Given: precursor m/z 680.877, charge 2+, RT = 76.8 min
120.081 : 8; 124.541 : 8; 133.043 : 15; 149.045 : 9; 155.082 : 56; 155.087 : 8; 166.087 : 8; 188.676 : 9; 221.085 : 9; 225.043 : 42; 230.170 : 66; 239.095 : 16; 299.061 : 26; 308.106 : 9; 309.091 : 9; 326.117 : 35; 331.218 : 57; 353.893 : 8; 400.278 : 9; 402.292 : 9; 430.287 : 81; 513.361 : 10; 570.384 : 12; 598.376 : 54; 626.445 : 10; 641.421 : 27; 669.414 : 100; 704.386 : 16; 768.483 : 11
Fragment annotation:
- 166.087: y1+
- 326.117: y2+
- 331.218: b1+
- 430.287: b2+
- 598.376: b4+
- 669.414: b5+
- 768.483: b6+
- 308.106: y2-H2O+
- 402.292: a2+
- 570.384: a4+
- 641.421: a5+
- 155.082: int(PG)
- 120.081: immonium F
- 133.043: immonium C(cam)
- 230.170: tag ion
Peptide call: (+229.16)-TVPAAVPGIC(+57.02)F (prob. 0.99)
Molecular formula: C60[13C]4H102N13[15N]O16S
Monoisotopic mass: 1359.7423 Da
Cleavages seen: 7 of 10
Source protein: Fructose-bisphosphate aldolase B (aldob, Q8JH71)
Taxon: Danio rerio
Cleavage: one end was not made by the enzyme
Stretches of unproven order: P3-A4, P7-I9

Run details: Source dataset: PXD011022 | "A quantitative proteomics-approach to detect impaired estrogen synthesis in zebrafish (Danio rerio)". Sample species: Danio rerio. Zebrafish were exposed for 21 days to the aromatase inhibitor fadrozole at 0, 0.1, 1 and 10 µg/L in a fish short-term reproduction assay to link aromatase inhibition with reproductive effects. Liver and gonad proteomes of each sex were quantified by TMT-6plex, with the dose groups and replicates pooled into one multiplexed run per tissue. Proteolysis was carried out with trypsin. Mass spectrometer used: Q Exactive.